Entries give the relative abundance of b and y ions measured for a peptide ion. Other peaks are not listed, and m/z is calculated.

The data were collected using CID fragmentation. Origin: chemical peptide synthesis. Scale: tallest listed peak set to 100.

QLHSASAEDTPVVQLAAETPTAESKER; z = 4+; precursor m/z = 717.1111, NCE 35
412.698 → 3 b8++
459.238 → 2 y8++
470.212 → 5 b9++
509.762 → 4 y9++
519.289 → 1 y4
520.736 → 24 b10++
537.278 → 2 b5
543.953 → 3 y15+++
569.262 → 3 b11++
574.283 → 5 y10++
609.802 → 100 y11++
618.796 → 7 b12++
624.310 → 2 b6
643.009 → 11 y18+++
645.320 → 33 y12++
668.331 → 9 b13++
681.352 → 2 y19+++
695.347 → 5 b7
701.862 → 17 y13++
732.360 → 2 b14++
765.892 → 19 y14++
788.902 → 11 b15++
815.426 → 19 y15++
824.390 → 10 b8
859.939 → 4 b17++
864.960 → 10 y16++
875.431 → 1 y25+++
913.486 → 75 y17++
917.469 → 2 y8
924.460 → 2 b18++
939.417 → 4 b9
964.010 → 6 y18++
974.984 → 1 b19++
1021.524 → 6 y19++
1023.511 → 5 b20++
1040.464 → 14 b10
1074.034 → 1 b21++

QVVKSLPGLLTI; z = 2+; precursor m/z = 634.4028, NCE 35
228.134 → 4 b2
233.150 → 17 y2
327.203 → 7 b3
328.211 → 3 b6++
346.234 → 11 y3
376.737 → 1 b7++
405.248 → 3 b8++
455.298 → 7 b4
459.318 → 4 y4
461.790 → 5 b9++
471.305 → 4 y9++
516.339 → 4 y5
518.332 → 29 b10++
520.839 → 7 y10++
542.330 → 23 b5
568.856 → 76 b11++
570.374 → 23 y11++
613.392 → 100 y6
655.414 → 33 b6
726.476 → 8 y7
752.466 → 3 b7
809.488 → 7 b8
813.508 → 9 y8
922.572 → 23 b9
941.603 → 7 y9
1035.656 → 27 b10
1040.671 → 7 y10
1136.704 → 3 b11

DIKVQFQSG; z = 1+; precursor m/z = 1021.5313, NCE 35
357.213 → 6 b3
438.198 → 29 y4
456.282 → 40 b4
566.257 → 34 y5
584.340 → 48 b5
665.325 → 22 y6
731.409 → 73 b6
793.420 → 66 y7
859.467 → 78 b7
906.504 → 100 y8
946.499 → 68 b8

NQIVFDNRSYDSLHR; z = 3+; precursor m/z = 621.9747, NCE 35
243.109 → 12 b2
356.193 → 12 b3
455.261 → 5 b4
512.294 → 4 y4
574.284 → 11 y9++
602.330 → 5 b5
627.321 → 1 y5
631.797 → 4 y10++
676.815 → 1 b11++
705.331 → 33 y11++
717.357 → 2 b6
754.866 → 79 y12++
811.408 → 100 y13++
877.416 → 1 y7

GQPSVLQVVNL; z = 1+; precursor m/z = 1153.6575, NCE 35
469.241 → 1 b5
572.340 → 5 y5
582.325 → 4 b6
685.424 → 5 y6
710.383 → 13 b7
784.493 → 2 y7
809.452 → 65 b8
908.520 → 100 b9
968.578 → 83 y9
1022.563 → 31 b10

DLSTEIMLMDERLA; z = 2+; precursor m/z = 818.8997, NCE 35
359.240 → 3 y3
488.283 → 4 y4
489.741 → 1 y8++
546.241 → 3 b5
603.310 → 17 y5
659.325 → 8 b6
661.328 → 2 y11++
704.844 → 3 y12++
717.834 → 100 b12++
734.350 → 16 y6
761.386 → 2 y13++
774.376 → 37 b13++
790.365 → 23 b7
847.434 → 10 y7
903.449 → 15 b8
978.475 → 11 y8
1034.490 → 15 b9
1091.559 → 5 y9
1149.517 → 3 b10
1220.601 → 1 y10
1278.559 → 3 b11
1321.649 → 1 y11
1434.660 → 11 b12

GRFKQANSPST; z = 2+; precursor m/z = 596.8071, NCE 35
207.098 → 4 y2
214.130 → 4 b2
304.150 → 54 y3
361.198 → 4 b3
391.182 → 25 y4
401.720 → 4 b7++
445.236 → 11 b8++
489.293 → 35 b4
490.246 → 11 y9++
493.762 → 18 b9++
505.225 → 12 y5
537.278 → 96 b10++
568.296 → 2 y10++
576.262 → 11 y6
617.352 → 28 b5
688.389 → 32 b6
704.321 → 7 y7
802.432 → 67 b7
832.416 → 4 y8
889.464 → 100 b8
979.484 → 7 y9
986.517 → 2 b9
1073.549 → 5 b10

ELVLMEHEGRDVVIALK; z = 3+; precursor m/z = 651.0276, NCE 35
243.134 → 8 b2
260.197 → 2 y2
321.731 → 1 y6++
331.234 → 2 y3
342.202 → 5 b3
426.718 → 2 b7++
444.318 → 2 y4
455.286 → 4 b4
457.295 → 3 y8++
485.806 → 33 y9++
491.239 → 2 b8++
519.750 → 4 b9++
543.386 → 8 y5
550.327 → 13 y10++
586.327 → 17 b5
597.800 → 7 b10++
618.857 → 46 y11++
642.455 → 47 y6
683.378 → 59 y12++
704.848 → 3 b12++
715.370 → 2 b6
748.898 → 100 y13++
754.382 → 7 b13++
757.482 → 5 y7
805.440 → 98 y14++
810.924 → 6 b14++
846.443 → 15 b15++
852.428 → 2 b7
854.974 → 71 y15++
902.985 → 5 b16++
911.516 → 6 y16++
913.583 → 2 y8
981.471 → 3 b8